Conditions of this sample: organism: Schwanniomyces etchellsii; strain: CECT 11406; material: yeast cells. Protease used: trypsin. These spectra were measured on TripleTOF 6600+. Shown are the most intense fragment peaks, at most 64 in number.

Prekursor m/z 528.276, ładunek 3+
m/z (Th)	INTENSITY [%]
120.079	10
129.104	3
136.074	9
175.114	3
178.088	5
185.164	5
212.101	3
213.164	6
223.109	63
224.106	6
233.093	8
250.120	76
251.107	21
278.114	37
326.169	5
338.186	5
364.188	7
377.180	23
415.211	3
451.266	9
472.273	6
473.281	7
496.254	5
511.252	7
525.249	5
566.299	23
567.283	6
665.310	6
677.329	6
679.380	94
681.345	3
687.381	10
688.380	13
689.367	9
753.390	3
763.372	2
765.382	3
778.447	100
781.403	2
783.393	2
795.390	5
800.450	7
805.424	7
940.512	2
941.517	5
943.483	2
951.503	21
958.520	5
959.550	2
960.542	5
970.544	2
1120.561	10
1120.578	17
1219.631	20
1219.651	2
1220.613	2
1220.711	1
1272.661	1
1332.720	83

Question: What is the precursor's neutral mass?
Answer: 1581.806 Da, obtained as 3 × (m/z − 1.00728).

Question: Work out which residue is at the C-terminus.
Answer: Lysine, i.e. K.

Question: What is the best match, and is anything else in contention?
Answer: SYLVSDIKQWSEK (confident)

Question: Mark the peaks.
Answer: 129.104 [y1-H2O], 136.074 [immonium Y], 223.109 [a2], 233.093 [b2-H2O], 251.107 [b2], 364.188 [b3], 665.310 [b6], 677.329 [y5], 805.424 [y6], 1120.561 [y9], 1219.631 [y10], 1220.613 [b10], 1332.720 [y11]

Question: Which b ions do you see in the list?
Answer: b2, b3, b6 and b10.